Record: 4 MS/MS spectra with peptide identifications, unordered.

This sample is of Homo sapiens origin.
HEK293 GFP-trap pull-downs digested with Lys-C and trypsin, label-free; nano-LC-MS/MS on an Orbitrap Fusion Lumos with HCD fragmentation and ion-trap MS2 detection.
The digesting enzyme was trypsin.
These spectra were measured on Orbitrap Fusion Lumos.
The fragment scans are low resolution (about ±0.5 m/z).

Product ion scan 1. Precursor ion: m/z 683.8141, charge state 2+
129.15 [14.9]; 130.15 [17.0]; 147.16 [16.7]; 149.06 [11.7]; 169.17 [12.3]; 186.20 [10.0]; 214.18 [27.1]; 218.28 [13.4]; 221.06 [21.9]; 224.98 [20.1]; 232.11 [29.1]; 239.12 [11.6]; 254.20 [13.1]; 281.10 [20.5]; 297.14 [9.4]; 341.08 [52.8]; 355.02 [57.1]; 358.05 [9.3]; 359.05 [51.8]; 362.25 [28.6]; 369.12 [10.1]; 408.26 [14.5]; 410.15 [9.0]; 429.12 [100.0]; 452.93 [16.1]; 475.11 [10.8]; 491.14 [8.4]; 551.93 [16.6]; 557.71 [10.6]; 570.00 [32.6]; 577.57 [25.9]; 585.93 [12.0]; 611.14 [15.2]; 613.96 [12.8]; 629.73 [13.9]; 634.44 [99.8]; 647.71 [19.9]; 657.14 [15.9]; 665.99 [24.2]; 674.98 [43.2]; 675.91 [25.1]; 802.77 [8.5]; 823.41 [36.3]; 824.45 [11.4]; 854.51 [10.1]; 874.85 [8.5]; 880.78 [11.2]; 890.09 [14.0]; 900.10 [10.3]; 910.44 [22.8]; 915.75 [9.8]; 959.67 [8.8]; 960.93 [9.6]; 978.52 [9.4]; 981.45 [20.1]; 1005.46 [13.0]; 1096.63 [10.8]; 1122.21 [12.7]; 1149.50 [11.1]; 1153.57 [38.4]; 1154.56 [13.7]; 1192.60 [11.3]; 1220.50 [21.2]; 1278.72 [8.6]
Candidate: VNGDASPAAAESGAK with a sodium ion in place of a proton (+21.982 Da); the site is not settled
Estimated probability: 0.90
Alternatives: none found
Protein's organism: Homo sapiens
Peak identities:
- y1-H2O, 129.15
- y1-NH3, 130.15
- y1, 147.16
- a2, 186.20
- b2, 214.18
- y2, 218.28
- b3-NH3, 254.20
- y4, 362.25
- b4-NH3, 369.12
- y13++, 577.57
- y14++, 634.44
- p-H2O++, 674.98
- y9, 823.41
- y9 M+1, 824.45
- b10, 854.51
- y10, 910.44
- y11, 981.45
- b11, 1005.46
- y12, 1096.63
- b13, 1149.50
- y13, 1153.57
- y13 M+1, 1154.56
- a14, 1192.60
- b14, 1220.50

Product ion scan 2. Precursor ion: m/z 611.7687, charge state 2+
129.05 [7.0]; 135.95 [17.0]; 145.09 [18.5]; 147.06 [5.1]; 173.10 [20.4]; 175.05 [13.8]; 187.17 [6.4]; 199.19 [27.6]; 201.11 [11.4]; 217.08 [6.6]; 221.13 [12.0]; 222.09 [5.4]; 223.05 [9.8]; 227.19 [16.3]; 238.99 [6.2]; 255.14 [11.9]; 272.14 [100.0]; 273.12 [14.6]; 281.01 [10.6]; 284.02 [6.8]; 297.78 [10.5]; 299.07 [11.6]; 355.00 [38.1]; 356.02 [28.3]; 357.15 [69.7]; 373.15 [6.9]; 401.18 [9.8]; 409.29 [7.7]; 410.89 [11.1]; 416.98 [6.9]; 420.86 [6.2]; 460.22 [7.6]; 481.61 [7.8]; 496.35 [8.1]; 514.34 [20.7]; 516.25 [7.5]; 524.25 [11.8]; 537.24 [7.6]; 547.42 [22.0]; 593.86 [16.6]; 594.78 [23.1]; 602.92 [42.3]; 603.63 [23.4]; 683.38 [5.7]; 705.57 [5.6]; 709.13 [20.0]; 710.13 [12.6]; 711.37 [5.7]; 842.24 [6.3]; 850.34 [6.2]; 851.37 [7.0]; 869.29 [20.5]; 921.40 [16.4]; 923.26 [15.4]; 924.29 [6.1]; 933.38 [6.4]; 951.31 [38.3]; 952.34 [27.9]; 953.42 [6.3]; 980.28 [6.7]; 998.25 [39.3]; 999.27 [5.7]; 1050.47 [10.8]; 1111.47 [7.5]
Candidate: EAGEQGDIEPR with a sodium ion in place of a proton (+21.982 Da); the site is not settled
Estimated probability: 0.90
Alternatives: none found
Protein's organism: Homo sapiens
Peak identities:
- a2, 173.10
- y1, 175.05
- b2, 201.11
- y2-NH3, 255.14
- y2, 272.14
- y3, 401.18
- y4, 514.34
- b5, 537.24
- y10++, 547.42
- p-H2O++, 602.92
- b7, 709.13
- b9-H2O, 933.38
- b9, 951.31
- b9 M+1, 952.34

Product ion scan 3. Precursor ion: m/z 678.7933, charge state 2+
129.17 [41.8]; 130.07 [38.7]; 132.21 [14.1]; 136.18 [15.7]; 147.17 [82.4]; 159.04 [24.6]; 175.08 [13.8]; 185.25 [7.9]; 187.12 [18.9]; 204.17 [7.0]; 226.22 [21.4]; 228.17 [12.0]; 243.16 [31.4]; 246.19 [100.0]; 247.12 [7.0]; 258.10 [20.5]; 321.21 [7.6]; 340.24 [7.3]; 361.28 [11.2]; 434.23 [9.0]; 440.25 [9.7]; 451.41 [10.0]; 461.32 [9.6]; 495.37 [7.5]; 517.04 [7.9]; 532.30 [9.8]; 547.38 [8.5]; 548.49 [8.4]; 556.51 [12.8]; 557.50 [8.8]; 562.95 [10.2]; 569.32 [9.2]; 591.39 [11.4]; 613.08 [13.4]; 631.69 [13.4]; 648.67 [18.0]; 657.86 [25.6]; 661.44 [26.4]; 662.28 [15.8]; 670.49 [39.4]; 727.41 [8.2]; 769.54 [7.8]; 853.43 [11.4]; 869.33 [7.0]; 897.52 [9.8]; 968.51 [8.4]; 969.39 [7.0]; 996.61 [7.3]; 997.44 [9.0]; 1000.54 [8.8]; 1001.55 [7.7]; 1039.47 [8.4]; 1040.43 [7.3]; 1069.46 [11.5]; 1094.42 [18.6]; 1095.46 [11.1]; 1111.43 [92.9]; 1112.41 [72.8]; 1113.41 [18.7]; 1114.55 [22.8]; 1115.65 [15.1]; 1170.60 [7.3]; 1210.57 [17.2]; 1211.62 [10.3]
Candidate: NQNSWGTGEDVK, carrying a sodium ion in place of a proton (+21.982 Da) at an undetermined site
Estimated probability: 0.90
Alternatives: none found
Protein's organism: Homo sapiens
Peak identities:
- y1-H2O, 129.17
- y1, 147.17
- Imm-W, 159.04
- b2-NH3, 226.22
- y2-H2O, 228.17
- b2, 243.16
- y2, 246.19
- b3-NH3, 340.24
- y3, 361.28
- y4-NH3, 495.37
- y5, 569.32
- y7, 727.41
- b9, 996.61
- y9, 1000.54
- b10-NH3, 1094.42
- b10-NH3 M+1, 1095.46
- b10, 1111.43
- b10 M+1, 1112.41
- y10, 1114.55
- y10 M+1, 1115.65
- b11, 1210.57
- b11 M+1, 1211.62

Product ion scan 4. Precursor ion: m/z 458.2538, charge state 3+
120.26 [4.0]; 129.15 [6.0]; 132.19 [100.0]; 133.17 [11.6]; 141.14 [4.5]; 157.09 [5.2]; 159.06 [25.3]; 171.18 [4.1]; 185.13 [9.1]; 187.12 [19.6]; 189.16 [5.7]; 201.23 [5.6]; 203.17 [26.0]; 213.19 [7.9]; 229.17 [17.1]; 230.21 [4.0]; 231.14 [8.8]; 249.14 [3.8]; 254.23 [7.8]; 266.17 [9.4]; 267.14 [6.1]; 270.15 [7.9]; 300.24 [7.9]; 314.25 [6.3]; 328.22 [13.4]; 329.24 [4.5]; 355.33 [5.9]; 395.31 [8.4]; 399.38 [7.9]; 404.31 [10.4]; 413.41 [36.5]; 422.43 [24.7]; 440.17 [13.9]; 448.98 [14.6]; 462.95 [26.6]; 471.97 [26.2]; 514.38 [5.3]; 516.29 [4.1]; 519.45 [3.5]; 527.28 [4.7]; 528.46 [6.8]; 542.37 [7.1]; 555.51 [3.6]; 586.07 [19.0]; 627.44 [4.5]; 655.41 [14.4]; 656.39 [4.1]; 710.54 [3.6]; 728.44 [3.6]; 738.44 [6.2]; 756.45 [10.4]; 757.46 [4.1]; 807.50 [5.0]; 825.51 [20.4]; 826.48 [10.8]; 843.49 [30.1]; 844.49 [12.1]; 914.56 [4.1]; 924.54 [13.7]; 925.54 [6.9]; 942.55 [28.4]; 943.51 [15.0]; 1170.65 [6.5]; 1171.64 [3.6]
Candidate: KHEFLTSVLDAL
Estimated probability: 0.99
Alternatives: none found
Modified residues: none | Error: -0.2 ppm | Intensity explained: 66% | Cleavages seen: 10 of 11 | Protein's organism: Homo sapiens
Peak identities:
- Imm-F, 120.26
- y1, 132.19
- y2-H2O, 185.13
- y2, 203.17
- b2-NH3, 249.14
- b2, 266.17
- b5++, 328.22
- b3, 395.31
- b7-H2O++, 413.41
- b7++, 422.43
- b8-H2O++, 462.95
- b8++, 471.97
- b9-H2O++, 519.45
- b9++, 528.46
- b4, 542.37
- b10++, 586.07
- a5, 627.44
- b5, 655.41
- b5 M+1, 656.39
- b6-H2O, 738.44
- b6, 756.45
- b6 M+1, 757.46
- b7-H2O, 825.51
- b7-H2O M+1, 826.48
- b7, 843.49
- b7 M+1, 844.49
- b8-H2O, 924.54
- b8, 942.55
- b8 M+1, 943.51
- b10, 1170.65
- b10 M+1, 1171.64